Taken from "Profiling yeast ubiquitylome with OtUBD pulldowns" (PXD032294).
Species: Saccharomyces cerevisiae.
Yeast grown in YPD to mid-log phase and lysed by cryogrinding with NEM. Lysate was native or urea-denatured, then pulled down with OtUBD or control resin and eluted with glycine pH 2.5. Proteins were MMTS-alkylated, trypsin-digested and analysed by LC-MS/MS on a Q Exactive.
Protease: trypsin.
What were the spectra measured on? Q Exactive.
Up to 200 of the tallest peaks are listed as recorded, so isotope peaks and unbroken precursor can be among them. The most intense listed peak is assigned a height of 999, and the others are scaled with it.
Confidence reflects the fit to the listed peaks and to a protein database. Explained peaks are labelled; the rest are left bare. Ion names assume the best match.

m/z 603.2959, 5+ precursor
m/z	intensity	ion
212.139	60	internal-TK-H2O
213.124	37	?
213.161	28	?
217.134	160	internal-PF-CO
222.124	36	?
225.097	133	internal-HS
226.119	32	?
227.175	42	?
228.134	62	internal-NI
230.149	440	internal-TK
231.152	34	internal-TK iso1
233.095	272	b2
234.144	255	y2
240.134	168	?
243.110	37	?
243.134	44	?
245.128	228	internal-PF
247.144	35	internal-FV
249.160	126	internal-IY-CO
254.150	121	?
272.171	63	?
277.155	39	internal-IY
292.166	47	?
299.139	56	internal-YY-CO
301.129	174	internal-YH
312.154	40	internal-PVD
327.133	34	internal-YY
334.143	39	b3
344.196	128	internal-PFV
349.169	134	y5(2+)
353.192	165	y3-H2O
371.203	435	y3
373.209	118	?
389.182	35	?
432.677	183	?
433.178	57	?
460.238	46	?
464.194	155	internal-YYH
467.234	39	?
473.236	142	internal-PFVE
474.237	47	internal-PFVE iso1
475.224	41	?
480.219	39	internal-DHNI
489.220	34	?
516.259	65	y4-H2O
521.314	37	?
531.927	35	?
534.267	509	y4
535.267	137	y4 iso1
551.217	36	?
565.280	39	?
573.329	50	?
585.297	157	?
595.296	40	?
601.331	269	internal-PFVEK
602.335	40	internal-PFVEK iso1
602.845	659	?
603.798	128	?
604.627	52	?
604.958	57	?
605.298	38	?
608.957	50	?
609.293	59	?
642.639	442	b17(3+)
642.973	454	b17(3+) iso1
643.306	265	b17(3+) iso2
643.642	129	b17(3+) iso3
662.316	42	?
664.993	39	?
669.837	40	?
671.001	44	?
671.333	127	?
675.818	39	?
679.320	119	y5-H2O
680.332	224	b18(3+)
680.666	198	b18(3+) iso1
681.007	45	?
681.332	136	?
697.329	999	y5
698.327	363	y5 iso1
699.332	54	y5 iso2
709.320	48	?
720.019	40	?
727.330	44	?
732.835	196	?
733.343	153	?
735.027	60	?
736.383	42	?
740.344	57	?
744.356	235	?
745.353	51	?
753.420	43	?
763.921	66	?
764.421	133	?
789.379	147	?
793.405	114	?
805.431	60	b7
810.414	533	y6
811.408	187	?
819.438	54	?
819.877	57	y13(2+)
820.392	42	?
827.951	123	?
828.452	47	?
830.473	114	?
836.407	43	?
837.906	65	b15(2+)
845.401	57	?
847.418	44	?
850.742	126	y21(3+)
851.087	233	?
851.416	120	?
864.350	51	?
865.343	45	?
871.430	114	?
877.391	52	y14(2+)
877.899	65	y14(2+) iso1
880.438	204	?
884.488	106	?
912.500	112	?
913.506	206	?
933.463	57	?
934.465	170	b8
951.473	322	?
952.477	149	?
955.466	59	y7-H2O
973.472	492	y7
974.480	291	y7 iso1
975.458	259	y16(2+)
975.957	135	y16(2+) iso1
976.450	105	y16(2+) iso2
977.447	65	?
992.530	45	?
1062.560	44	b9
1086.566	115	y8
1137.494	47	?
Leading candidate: TMTKPFVEKPVDGEDHNIYIYYHSK picked at isotope +1
Match probability: 90%
Mods: none; Matched intensity: 59%; Cleavages seen: 16 of 24; Neutral mass: 3011.443 Da (M+1 peak); Order taken from the database: T1-M2, P5-V7, P10-V11, G13-D15, H16-N17, S24-K25